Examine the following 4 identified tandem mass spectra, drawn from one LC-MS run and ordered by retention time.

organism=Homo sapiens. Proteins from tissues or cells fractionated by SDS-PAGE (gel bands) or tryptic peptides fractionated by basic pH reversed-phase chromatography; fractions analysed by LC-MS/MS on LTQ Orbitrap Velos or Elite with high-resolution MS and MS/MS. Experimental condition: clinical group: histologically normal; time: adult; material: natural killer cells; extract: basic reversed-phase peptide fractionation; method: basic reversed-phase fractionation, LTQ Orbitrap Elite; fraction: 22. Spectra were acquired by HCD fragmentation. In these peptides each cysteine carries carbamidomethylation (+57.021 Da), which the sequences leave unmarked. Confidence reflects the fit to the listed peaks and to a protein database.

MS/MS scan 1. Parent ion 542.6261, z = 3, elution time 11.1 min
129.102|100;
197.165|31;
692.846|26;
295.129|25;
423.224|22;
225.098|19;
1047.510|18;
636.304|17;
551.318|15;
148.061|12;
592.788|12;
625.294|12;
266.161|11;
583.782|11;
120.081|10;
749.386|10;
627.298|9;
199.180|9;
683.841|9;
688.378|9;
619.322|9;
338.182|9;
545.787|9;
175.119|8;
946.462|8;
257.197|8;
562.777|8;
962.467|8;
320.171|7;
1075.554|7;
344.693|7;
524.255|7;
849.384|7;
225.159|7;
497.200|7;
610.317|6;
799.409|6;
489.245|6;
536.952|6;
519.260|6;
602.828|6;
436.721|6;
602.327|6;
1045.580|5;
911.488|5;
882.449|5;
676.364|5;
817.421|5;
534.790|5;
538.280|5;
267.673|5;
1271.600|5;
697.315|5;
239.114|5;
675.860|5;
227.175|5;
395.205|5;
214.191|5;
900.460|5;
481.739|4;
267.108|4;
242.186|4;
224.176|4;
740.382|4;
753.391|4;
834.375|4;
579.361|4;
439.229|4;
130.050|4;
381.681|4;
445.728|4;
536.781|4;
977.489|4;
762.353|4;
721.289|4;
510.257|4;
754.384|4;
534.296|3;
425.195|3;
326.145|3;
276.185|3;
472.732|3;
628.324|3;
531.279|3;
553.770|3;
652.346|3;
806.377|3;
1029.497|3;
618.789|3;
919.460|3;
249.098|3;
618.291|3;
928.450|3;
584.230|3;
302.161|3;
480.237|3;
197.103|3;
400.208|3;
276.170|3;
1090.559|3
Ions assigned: {"148.061": "y1+", "295.129": "y2+", "423.224": "y3+", "551.318": "y4+", "688.378": "y5+", "344.693": "y5++", "817.421": "y6+", "946.462": "y7+", "1047.510": "y8+", "524.255": "y8++", "592.788": "y9++", "1271.600": "y10+", "636.304": "y10++", "692.846": "y11++", "749.386": "y12++", "242.186": "b2+", "579.361": "b5+", "1075.554": "b9+", "538.280": "b9++", "602.327": "b10++", "130.050": "y1-H2O+", "534.296": "y4-NH3+", "799.409": "y6-H2O+", "400.208": "y6-H2O++", "928.450": "y7-H2O+", "1029.497": "y8-H2O+", "583.782": "y9-H2O++", "627.298": "y10-H2O++", "683.841": "y11-H2O++", "740.382": "y12-H2O++", "224.176": "b2-H2O+", "225.159": "b2-NH3+", "214.191": "a2+", "536.952": "precursor-NH3+++", "197.103": "int SH-CO", "199.180": "int IL-CO", "225.098": "int SH", "227.175": "int IL", "239.114": "int HT", "249.098": "int EH-H2O", "257.197": "int KK", "266.161": "int HK", "267.108": "int EH", "276.170": "int KF", "320.171": "int LSH-H2O", "326.145": "int SHT", "338.182": "int LSH", "395.205": "int EHK", "439.229": "int LSHT", "497.200": "int HTEE", "120.081": "immonium F", "602.828": "b10++ iso1"}
Best hit: KILSHTEEHKKFE
Estimated confidence: 0.99
Could also be: n/a

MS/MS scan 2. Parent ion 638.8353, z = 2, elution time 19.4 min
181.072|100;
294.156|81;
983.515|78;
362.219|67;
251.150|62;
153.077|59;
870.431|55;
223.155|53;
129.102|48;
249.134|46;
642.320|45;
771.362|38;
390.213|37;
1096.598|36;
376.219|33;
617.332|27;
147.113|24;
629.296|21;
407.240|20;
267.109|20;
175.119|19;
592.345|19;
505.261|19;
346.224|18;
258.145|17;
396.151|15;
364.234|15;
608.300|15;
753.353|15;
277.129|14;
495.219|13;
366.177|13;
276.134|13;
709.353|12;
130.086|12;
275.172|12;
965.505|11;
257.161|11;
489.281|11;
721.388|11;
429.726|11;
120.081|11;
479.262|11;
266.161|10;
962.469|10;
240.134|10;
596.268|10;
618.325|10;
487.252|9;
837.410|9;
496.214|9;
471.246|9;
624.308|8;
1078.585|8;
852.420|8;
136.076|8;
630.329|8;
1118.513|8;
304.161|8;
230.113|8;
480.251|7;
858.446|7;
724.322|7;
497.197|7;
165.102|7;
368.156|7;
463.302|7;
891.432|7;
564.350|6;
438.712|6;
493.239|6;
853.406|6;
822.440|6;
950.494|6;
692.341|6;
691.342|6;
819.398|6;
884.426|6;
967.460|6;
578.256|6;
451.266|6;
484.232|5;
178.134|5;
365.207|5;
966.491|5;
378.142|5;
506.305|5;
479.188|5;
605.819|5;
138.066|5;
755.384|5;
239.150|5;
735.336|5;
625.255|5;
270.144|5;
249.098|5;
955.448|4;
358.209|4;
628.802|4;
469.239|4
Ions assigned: {"147.113": "y1+", "275.172": "y2+", "376.219": "y3+", "505.261": "y4+", "642.320": "y5+", "771.362": "y6+", "870.431": "y7+", "983.515": "y8+", "1096.598": "y9+", "181.072": "b1+", "294.156": "b2+", "407.240": "b3+", "506.305": "b4+", "129.102": "y1-H2O+", "130.086": "y1-NH3+", "257.161": "y2-H2O+", "258.145": "y2-NH3+", "358.209": "y3-H2O+", "487.252": "y4-H2O+", "624.308": "y5-H2O+", "753.353": "y6-H2O+", "852.420": "y7-H2O+", "853.406": "y7-NH3+", "965.505": "y8-H2O+", "966.491": "y8-NH3+", "1078.585": "y9-H2O+", "153.077": "a1+", "266.161": "a2+", "230.113": "int TQ", "249.098": "int EH-H2O", "267.109": "int EH", "366.177": "int VEH", "368.156": "int HET", "378.142": "int EHE-H2O", "396.151": "int EHE", "479.262": "int LVEH", "495.219": "int VEHE", "496.214": "int HETQ", "497.197": "int EHET"}
Best hit: (carb)-HLLVEHETQK
Estimated confidence: 0.99
Could also be: n/a

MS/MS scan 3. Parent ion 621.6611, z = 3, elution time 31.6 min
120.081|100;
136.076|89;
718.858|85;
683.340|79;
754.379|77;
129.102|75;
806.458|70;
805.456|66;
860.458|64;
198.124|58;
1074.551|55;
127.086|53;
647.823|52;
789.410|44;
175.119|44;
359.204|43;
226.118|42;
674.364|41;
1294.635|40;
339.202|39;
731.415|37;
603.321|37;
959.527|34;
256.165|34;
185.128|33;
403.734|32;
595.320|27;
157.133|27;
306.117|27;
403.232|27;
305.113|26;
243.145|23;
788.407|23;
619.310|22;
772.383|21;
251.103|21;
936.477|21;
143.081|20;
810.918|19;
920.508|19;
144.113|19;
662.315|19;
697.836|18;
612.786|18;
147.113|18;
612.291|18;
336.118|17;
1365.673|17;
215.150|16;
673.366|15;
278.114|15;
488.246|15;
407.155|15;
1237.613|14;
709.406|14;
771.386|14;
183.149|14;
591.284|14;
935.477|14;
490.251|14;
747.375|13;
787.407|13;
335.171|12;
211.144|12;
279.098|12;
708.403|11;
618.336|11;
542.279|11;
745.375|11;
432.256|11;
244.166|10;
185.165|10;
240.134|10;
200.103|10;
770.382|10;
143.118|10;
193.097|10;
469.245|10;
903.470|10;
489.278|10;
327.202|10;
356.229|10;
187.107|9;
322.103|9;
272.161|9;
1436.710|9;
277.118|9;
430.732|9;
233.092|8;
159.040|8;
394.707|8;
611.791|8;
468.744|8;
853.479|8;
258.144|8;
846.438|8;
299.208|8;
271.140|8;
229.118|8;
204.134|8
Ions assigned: {"489.278": "y4+", "603.321": "y5+", "731.415": "y6+", "860.458": "y7+", "430.732": "y7++", "959.527": "y8+", "1074.551": "y9+", "1237.613": "y10+", "619.310": "y10++", "1294.635": "y11+", "647.823": "y11++", "1365.673": "y12+", "683.340": "y12++", "1436.710": "y13+", "718.858": "y13++", "754.379": "y14++", "810.918": "y15++", "846.438": "y16++", "243.145": "b2+", "356.229": "b3+", "745.375": "y14-H2O++", "226.118": "b2-NH3+", "339.202": "b3-NH3+", "144.113": "a1+", "215.150": "a2+", "143.081": "int AA", "157.133": "int AL-CO", "185.128": "int AL", "200.103": "int AAG", "229.118": "int VE", "240.134": "int EK-H2O", "251.103": "int YD-CO", "256.165": "int ALA", "258.144": "int EK", "271.140": "int AAAG", "279.098": "int YD", "327.202": "int ALAA", "336.118": "int GYD", "407.155": "int AGYD", "136.076": "immonium Y"}
Best hit: (carb)-KALAAAGYDVEKNNSRI
Estimated confidence: 0.99
Could also be: n/a

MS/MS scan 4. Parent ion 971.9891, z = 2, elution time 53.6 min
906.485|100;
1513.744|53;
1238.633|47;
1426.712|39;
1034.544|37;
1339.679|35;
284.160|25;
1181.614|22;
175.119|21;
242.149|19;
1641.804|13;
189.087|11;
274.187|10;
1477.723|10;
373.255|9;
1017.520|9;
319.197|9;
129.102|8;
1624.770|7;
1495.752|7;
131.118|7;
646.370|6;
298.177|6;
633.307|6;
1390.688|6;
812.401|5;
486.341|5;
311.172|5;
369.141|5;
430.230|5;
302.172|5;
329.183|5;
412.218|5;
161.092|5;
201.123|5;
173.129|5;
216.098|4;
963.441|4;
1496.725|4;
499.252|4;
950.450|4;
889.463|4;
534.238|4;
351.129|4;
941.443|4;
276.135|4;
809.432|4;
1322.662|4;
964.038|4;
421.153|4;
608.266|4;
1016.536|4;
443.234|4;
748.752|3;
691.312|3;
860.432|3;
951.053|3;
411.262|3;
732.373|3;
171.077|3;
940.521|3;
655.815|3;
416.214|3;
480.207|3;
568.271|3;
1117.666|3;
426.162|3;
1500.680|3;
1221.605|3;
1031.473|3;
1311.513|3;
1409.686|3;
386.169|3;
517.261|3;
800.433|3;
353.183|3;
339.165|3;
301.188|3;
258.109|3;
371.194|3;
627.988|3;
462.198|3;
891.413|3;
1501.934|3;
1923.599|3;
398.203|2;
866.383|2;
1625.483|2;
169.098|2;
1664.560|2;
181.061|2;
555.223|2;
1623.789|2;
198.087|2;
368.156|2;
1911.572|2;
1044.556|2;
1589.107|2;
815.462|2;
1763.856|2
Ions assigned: {"175.119": "y1+", "274.187": "y2+", "373.255": "y3+", "486.341": "y4+", "646.370": "y5+", "809.432": "y6+", "906.485": "y7+", "1034.544": "y8+", "1181.614": "y9+", "1238.633": "y10+", "1339.679": "y11+", "1426.712": "y12+", "1513.744": "y13+", "1641.804": "y14+", "189.087": "b2+", "302.172": "b3+", "430.230": "b4+", "517.261": "b5+", "889.463": "y7-NH3+", "1017.520": "y8-NH3+", "1221.605": "y10-NH3+", "1322.662": "y11-NH3+", "1409.686": "y12-NH3+", "1496.725": "y13-NH3+", "1623.789": "y14-H2O+", "1624.770": "y14-NH3+", "812.401": "y14-H2O++", "171.077": "b2-H2O+", "284.160": "b3-H2O+", "412.218": "b4-H2O+", "499.252": "b5-H2O+", "891.413": "b9-H2O+", "161.092": "a2+", "173.129": "int SL-CO", "198.087": "int QS-H2O", "201.123": "int SL", "216.098": "int QS", "242.149": "int LQ", "276.135": "int FQ", "311.172": "int SLQ-H2O", "329.183": "int SLQ", "416.214": "int SLQS", "421.153": "int PYC", "534.238": "int PYCL", "633.307": "int PYCLV", "732.373": "int PYCLVV"}
Best hit: TSLQSSTGFQPYCLVVR
Estimated confidence: 0.99
Could also be: n/a